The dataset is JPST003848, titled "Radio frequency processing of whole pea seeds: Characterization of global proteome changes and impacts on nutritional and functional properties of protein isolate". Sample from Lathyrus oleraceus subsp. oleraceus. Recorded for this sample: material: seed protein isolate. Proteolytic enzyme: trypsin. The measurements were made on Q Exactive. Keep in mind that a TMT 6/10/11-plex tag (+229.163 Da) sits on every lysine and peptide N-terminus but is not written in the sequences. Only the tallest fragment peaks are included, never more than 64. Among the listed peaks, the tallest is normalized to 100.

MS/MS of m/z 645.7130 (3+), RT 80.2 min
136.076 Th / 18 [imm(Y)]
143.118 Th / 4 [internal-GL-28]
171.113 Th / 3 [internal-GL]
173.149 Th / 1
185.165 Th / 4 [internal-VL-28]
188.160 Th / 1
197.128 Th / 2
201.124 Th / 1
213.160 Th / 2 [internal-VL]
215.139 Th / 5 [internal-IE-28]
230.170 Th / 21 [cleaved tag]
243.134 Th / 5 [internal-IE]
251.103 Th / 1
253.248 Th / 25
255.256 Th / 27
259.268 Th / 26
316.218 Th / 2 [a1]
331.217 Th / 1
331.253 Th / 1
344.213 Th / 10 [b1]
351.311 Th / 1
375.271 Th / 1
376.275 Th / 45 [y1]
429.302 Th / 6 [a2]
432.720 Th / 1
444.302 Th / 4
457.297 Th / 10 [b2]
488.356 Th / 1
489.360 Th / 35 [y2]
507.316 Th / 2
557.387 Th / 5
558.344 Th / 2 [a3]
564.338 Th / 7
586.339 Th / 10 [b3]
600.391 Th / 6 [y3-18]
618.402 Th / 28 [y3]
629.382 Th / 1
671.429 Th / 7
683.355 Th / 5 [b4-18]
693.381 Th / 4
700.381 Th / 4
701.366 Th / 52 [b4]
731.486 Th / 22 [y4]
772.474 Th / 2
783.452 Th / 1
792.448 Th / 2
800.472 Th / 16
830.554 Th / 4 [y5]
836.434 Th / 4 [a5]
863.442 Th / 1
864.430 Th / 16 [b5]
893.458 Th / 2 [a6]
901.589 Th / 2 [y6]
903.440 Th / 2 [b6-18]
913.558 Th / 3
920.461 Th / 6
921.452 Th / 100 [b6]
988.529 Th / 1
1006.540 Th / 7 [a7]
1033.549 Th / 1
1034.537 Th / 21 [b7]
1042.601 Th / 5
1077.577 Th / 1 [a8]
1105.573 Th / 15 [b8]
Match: NIEN(deam)YGLAVLEIK
ID confidence: firm
Also possible: none in contention
Mods: deamidation on N4; Precursor mass error: +2.1 ppm; Backbone bonds with an ion: 12 of 12; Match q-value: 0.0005; Protein's organism: Pisum sativum; Neutral mass: 1934.117 Da; Residues whose order the peaks leave open: none